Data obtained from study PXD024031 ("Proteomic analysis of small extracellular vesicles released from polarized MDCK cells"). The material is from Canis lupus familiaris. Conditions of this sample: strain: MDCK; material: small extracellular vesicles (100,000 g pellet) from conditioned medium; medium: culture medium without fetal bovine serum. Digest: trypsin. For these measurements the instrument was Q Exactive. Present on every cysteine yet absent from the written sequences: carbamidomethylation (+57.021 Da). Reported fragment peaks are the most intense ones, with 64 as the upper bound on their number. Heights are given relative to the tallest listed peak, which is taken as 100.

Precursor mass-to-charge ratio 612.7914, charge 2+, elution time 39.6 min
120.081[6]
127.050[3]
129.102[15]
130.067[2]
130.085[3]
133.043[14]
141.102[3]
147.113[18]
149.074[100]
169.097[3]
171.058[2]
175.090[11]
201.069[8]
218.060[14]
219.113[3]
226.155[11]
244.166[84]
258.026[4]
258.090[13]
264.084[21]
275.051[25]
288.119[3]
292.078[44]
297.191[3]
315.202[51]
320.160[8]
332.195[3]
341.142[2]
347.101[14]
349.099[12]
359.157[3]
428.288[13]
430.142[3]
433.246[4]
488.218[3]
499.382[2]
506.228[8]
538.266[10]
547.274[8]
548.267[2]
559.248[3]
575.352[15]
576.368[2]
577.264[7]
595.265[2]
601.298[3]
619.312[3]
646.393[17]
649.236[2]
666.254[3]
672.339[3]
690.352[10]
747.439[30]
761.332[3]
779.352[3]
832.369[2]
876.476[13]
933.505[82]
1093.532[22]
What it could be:
#1 MCGETAFIAPK (prob. 0.99)
Elemental formula: C53H85N13O16S2
Calculated monoisotopic mass: 1223.5679 Da
Cleavages seen: 10 of 10
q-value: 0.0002
Neutral mass: 1223.568 Da
Residues the ladder does not order: none
Ions assigned: 147.113 y1; 244.166 y2; 315.202 y3; 428.288 y4; 575.352 y5; 646.393 y6; 747.439 y7; 876.476 y8; 933.505 y9; 1093.532 y10; 547.274 y10^2; 292.078 b2; 349.099 b3; 129.102 y1-H2O; 130.085 y1-NH3; 226.155 y2-H2O; 297.191 y3-H2O; 538.266 y10-H2O^2; 264.084 a2; 141.102 internal AP-CO; 169.097 internal AP; 218.060 internal CG; 219.113 internal AF; 288.119 internal GET; 320.160 internal TAF; 332.195 internal AFI; 347.101 internal CGE; 359.157 internal GETA; 433.246 internal TAFI; 120.081 imm F; 133.043 imm C(cam)